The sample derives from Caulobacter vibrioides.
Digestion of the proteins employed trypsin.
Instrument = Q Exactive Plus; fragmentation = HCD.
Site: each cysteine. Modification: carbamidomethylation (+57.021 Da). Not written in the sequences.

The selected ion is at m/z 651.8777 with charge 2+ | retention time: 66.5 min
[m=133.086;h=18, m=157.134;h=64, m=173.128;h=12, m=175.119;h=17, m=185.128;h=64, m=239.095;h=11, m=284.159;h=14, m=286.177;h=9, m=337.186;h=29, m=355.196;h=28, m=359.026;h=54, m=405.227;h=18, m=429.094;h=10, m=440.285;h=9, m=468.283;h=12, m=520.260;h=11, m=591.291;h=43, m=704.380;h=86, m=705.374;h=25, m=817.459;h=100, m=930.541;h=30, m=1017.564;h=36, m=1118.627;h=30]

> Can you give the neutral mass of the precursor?
Using (m/z − 1.00728) × 2, the mass is 1301.741 Da.

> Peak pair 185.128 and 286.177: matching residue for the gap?
A residue mass of 101.048, that of threonine (T), matches the observed gap of 101.049.

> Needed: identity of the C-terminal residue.
It is arginine (R).

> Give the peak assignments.
157.134: a2 | 175.119: y1 | 185.128: b2 | 286.177: b3 | 355.196: b4-H2O | 405.227: y3 | 468.283: b5-H2O | 520.260: y4 | 591.291: y5 | 704.380: y6 | 817.459: y7 | 930.541: y8 | 1017.564: y9 | 1118.627: y10

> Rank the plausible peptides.
ALTSLLLADMVR [secure]